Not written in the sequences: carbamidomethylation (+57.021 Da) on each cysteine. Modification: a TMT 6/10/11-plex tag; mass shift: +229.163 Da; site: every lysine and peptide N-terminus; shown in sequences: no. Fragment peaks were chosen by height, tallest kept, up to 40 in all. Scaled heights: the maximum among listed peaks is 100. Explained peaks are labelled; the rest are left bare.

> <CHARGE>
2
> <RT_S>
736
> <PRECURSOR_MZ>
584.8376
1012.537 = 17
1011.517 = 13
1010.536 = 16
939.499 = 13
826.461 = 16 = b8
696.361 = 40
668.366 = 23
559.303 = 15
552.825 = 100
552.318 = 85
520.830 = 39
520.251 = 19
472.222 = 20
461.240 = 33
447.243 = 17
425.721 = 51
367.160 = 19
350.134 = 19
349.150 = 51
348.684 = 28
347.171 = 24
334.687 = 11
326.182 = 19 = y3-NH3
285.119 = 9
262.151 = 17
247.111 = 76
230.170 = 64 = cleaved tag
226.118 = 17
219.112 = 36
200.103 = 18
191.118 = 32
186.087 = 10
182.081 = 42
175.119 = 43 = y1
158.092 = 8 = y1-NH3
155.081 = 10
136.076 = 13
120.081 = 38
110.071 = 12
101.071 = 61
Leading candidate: PGVASGGAPAR
Estimated confidence: about even, 60%

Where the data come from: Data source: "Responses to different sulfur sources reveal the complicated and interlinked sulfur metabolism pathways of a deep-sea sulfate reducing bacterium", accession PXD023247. The biological material was derived from Oceanidesulfovibrio marinus. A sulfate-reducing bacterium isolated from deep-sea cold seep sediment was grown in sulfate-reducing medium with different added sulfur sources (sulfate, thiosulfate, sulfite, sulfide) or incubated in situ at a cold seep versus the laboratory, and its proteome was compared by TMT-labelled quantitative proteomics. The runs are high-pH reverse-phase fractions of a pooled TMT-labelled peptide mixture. Experimental condition: run type: fraction series; strain: CS1; material: cells. The sample was digested using trypsin. Spectra were acquired by HCD fragmentation; the instrument was Q Exactive Plus.